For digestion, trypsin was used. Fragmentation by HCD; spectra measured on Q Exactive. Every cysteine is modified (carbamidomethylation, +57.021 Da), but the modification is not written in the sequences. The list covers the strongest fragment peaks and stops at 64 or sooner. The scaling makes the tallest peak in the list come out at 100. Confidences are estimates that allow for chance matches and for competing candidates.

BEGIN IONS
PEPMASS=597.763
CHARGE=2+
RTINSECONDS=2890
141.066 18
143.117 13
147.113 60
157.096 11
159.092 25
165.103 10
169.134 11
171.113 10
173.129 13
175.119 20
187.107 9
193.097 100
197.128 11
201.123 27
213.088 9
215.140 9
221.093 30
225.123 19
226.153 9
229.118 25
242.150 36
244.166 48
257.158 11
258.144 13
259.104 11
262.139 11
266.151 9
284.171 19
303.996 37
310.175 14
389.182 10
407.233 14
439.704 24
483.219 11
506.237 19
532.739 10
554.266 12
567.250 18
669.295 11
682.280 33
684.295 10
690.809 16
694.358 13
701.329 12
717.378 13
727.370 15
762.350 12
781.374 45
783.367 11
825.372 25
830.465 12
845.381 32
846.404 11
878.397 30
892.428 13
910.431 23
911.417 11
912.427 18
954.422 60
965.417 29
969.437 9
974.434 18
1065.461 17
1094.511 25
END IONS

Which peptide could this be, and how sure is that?
* GYESGFM[Oxidation]LM[Oxidation]K, 0.99

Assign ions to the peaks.
y1 (147.113); y3 (407.233); y4 (554.266); y8 (974.434); b2 (221.093); y6-CH4SO (694.358); y8-CH4SO (910.431); a2 (193.097)

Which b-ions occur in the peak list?
b2.

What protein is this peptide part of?
Fibrillin 3 (FBN3, F1MZD0), residues 1111 to 1120.

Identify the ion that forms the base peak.
The ion a2 accounts for m/z 193.097: the first 2 residues (GY), charge 1+, minus CO.